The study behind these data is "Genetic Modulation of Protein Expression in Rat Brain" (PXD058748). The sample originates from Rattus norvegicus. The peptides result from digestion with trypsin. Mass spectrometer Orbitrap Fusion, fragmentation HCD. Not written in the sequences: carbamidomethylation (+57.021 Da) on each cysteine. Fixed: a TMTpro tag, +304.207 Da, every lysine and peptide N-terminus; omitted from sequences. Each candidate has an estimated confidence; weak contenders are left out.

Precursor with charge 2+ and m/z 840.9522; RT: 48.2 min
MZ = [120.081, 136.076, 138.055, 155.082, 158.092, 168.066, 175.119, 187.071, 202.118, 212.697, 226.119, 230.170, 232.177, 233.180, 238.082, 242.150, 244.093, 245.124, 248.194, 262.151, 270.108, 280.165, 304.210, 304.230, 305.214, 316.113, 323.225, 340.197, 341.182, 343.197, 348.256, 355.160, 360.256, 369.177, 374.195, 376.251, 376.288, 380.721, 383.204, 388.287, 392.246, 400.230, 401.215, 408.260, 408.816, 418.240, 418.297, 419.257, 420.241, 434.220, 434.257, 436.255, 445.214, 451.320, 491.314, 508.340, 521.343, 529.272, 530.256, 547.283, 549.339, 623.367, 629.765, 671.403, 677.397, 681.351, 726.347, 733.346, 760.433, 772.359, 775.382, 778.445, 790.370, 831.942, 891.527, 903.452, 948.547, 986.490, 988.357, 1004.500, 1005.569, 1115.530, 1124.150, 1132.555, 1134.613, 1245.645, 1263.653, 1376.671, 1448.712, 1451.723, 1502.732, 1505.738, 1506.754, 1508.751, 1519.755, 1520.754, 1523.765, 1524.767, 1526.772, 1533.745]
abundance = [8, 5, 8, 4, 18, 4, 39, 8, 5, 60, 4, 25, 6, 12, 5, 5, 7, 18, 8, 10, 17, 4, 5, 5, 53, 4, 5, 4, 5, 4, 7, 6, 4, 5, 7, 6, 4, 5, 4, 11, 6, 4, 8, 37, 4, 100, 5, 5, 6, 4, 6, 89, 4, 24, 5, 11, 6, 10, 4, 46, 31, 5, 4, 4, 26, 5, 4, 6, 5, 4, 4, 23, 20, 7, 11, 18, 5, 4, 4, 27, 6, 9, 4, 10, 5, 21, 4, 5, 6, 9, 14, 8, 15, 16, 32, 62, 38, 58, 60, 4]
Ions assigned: 175.119 y1 +R; 262.151 y2 +S; 418.240 y4 +GV; 547.283 y5 +E; 733.346 y7 +GE; 790.370 y8 +G; 903.452 y9 +L; 1004.500 y10 +T; 1132.555 y11 +Q; 1245.645 y12 +L; 436.255 b1 +M; 549.339 b2 +L; 677.397 b3 +Q; 778.445 b4 +T; 891.527 b5 +L; 948.547 b6 +G; 1005.569 b7 +G; 1134.613 b8 +E; 1263.653 b9 +E; 158.092 y1-NH3; 245.124 y2-NH3; 400.230 y4-H2O; 401.215 y4-NH3; 529.272 y5-H2O; 530.256 y5-NH3; 772.359 y8-H2O; 986.490 y10-H2O; 1115.530 y11-NH3; 760.433 b4-H2O; 408.260 a1; 521.343 a2; 831.942 p-H2O^2; 187.071 GE internal; 242.150 LQ internal; 244.093 GGE internal; 316.113 GEE internal; 343.197 LQT internal; 305.214 whole tag
Match: MLQTLGGEEGVSR
Assignment confidence: 99%
PTMs: only the fixed ones; Formula: C64[13C]7H122N18[15N]2O24S; Theoretical neutral mass: 1679.8837 Da; Bonds covered: 11 of 12; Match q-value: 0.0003; Protein: General transcription factor 3C polypeptide 5 (Gtf3c5, A1L1K6); Residues whose order the peaks leave open: G10-V11